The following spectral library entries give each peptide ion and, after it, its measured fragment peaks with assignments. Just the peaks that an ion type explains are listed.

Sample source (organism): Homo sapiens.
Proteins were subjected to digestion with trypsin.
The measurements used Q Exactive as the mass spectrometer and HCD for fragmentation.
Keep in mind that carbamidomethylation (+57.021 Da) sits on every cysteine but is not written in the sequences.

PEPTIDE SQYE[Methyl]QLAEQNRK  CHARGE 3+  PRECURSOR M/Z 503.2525
129.10, 54 <y1-H2O>
136.08, 26 <imm(Y)>
216.10, 100 <b2>
435.19, 18 <internal QYE[Methyl]>
485.26, 33 <y8-NH3++>
545.32, 48 <y4>
565.30, 26 <y9++>
646.83, 31 <y10++>
647.34, 47 <y10++ 13C>
650.28, 20 <b5>
674.35, 22 <y5>
745.39, 77 <y6>
858.48, 31 <y7>
986.53, 27 <y8>
Probability correct: 90%